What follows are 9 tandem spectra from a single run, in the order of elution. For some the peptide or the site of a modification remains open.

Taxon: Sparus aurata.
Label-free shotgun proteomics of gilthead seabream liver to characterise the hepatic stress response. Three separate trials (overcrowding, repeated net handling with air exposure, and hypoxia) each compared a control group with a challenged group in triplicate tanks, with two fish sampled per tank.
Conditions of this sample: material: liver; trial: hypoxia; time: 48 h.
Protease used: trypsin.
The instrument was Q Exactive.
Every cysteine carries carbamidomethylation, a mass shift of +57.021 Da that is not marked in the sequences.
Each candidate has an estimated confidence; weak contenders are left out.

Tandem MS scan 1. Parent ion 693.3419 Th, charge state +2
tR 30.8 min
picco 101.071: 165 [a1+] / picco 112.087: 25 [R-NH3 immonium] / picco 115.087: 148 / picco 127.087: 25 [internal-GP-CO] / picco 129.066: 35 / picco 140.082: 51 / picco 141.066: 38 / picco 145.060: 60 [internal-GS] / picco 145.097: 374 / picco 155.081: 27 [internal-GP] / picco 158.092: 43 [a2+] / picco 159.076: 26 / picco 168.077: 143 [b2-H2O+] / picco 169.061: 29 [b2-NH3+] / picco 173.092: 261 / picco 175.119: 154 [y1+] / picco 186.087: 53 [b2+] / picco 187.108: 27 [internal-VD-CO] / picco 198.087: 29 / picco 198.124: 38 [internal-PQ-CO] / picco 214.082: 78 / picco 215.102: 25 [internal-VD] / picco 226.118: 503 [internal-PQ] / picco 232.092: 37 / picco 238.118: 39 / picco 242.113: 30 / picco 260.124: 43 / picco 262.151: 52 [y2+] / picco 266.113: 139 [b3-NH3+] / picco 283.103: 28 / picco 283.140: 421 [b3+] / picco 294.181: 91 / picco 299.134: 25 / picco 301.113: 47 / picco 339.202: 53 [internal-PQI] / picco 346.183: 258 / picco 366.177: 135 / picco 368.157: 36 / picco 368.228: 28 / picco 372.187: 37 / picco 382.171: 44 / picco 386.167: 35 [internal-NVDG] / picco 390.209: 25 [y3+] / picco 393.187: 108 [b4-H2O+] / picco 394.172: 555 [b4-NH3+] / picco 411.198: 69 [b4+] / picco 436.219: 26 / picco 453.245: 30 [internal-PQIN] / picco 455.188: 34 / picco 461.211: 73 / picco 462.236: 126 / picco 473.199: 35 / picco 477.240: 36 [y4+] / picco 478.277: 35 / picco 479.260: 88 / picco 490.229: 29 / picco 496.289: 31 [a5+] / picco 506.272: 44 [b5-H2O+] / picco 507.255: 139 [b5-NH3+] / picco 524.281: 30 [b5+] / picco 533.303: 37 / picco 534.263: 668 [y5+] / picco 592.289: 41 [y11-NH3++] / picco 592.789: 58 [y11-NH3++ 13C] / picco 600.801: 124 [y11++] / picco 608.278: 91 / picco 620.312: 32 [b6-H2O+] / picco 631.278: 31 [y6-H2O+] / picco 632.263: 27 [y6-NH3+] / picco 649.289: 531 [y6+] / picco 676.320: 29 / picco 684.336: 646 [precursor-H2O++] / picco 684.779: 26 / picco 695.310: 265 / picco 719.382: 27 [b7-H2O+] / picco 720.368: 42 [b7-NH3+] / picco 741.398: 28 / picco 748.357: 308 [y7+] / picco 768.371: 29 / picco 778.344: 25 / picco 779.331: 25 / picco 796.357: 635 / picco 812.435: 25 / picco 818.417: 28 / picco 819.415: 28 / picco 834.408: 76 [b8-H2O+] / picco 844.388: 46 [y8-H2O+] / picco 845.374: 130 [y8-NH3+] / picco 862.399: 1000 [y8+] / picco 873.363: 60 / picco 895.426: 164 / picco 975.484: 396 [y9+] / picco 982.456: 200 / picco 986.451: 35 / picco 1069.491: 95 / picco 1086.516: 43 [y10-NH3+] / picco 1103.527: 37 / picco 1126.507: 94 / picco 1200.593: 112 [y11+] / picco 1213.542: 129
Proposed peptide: QGPQINVDGSQSR (99%)
Chemical formula: C55H92N20O22 | Calculated mass: 1384.6695 Da | Protein's organism: Sparus aurata | Order not fixed by the main ion series: Q1-G2
Probable co-eluting peptide: TASGSSVTSFDGNR [z=2] - b2+ at 173.09, b3+ at 260.12, y3+ at 346.18, y4+ at 461.21, y5+ at 608.28, y6+ at 695.31, y7+ at 796.36, y8+ at 895.43, y9+ at 982.46, y10+ at 1069.49, y11+ at 1126.51, y12+ at 1213.54

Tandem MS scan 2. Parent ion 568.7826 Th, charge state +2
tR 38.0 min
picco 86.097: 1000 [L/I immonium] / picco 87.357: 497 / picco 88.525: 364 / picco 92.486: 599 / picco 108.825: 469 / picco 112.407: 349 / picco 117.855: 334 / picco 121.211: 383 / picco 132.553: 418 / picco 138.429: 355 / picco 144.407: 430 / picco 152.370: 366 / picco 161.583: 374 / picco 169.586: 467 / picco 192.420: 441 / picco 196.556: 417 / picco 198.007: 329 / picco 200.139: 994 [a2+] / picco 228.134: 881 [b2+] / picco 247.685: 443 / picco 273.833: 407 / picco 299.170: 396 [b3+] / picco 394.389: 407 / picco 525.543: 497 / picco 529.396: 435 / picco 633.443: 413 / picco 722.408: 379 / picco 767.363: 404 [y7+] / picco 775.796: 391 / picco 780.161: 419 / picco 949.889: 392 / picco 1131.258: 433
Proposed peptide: NLAAGGYDVEK (90%)
Chemical formula: C49H77N13O18 | Calculated mass: 1135.5510 Da | Protein's organism: Sparus aurata | Order not fixed by the main ion series: N1-L2, G5-K11

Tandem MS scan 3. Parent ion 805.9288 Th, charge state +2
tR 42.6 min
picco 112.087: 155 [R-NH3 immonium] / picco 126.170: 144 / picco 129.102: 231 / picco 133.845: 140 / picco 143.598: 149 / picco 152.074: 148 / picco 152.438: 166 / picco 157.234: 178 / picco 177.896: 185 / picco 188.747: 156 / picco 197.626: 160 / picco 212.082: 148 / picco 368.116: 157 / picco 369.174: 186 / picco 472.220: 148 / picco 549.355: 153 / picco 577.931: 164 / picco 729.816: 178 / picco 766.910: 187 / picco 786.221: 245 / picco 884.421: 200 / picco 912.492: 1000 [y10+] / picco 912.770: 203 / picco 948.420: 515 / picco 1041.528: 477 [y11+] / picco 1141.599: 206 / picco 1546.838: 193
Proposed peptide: KGDGLVEPGLASGPSAR (60%); else other (40%)

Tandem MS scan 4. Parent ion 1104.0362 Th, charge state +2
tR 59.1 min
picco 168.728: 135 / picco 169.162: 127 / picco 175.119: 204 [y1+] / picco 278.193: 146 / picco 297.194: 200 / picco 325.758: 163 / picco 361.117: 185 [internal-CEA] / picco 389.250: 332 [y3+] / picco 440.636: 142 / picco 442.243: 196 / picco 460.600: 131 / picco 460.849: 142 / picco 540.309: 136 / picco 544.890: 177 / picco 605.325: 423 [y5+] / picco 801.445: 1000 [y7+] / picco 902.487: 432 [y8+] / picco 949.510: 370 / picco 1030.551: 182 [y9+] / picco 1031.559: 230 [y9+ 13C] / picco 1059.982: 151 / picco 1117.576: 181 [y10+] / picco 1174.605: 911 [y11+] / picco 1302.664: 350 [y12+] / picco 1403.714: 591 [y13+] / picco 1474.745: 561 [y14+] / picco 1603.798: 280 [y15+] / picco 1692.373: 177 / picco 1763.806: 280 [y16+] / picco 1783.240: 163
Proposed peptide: VGSVTCEATQGSQTPVSETLR (99%)
Chemical formula: C89H151N27O36S | Calculated mass: 2206.0536 Da | Order not fixed by the main ion series: V1-T5, P15-V16, S17-E18, T19-L20

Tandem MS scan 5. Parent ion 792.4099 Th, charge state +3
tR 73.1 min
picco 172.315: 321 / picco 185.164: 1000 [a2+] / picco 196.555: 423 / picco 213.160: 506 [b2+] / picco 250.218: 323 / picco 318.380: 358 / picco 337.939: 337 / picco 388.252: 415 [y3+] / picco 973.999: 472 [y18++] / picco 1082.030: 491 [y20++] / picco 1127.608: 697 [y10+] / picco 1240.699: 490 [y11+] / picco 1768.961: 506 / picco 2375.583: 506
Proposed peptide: LVSEAGSQAEYLGTNRVPDLQK (60%); else other (40%)

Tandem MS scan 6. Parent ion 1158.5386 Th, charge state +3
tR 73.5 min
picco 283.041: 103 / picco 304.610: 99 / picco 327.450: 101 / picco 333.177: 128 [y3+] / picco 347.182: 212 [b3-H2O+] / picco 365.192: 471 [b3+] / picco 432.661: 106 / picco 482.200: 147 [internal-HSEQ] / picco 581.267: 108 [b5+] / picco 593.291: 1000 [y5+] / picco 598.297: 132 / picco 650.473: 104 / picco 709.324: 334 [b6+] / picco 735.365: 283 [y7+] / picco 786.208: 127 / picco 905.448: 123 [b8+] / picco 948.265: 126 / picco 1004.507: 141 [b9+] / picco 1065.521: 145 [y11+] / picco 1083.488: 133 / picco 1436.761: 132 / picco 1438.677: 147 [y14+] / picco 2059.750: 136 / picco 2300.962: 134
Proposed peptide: NIHSEQPVVSQEYTDNGHEIMGSSVAAPYEGK (90%)
Chemical formula: C148H225N41O54S | Calculated mass: 3472.5841 Da | Protein's organism: Sparus aurata | Order not fixed by the main ion series: N1-H3, S4-E5, P7-V8, S10-H18, E19-M21, G22-V25, P28-Y29, E30-K32

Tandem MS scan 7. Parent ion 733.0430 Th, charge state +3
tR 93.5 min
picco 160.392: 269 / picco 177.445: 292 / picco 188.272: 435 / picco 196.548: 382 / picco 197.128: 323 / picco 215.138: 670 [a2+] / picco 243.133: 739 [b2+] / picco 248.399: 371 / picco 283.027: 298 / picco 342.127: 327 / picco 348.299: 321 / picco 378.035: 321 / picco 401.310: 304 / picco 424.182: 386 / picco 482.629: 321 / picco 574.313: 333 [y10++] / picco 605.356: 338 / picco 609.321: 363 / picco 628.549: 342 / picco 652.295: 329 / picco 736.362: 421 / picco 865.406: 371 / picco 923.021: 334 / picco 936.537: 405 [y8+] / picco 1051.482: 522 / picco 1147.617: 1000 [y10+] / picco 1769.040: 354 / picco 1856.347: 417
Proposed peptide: ELLTEAETYPNTTLNFGRK (60%); else other (40%)

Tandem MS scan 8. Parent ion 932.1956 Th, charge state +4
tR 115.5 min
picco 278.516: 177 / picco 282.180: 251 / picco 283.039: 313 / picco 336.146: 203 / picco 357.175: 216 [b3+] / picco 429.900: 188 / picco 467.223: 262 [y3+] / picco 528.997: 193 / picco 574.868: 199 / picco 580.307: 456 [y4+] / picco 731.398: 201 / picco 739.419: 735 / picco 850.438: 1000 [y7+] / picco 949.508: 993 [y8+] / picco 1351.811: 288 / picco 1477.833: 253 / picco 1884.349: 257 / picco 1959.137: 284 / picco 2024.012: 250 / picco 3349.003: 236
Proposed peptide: LNELNDEQYQIVHQHEEQAANCIVGNVLYER (60%); else other (40%)

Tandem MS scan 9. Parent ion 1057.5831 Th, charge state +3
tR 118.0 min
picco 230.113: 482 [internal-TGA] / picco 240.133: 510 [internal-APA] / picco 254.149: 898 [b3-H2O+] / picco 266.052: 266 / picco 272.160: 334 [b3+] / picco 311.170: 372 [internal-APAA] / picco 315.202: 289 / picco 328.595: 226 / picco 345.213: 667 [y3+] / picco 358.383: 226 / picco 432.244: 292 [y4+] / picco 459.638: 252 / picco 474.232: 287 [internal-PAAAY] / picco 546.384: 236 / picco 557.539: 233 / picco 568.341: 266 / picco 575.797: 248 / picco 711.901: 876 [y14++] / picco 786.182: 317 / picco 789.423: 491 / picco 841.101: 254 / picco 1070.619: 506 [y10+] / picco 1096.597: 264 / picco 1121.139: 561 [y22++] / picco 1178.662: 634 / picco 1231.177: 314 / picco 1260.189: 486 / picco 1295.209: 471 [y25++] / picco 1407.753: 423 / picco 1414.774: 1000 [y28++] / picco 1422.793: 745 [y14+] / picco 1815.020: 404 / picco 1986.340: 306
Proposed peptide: LTGAPAAAYNPQGLRPAVPPASPPLIFASPTK (90%)
Chemical formula: C147H232N38O40 | Calculated mass: 3169.7288 Da | Order not fixed by the main ion series: L1-G3, P5-A7, A8-N10, P11-V18, P19-S22, P23-A28, P30-K32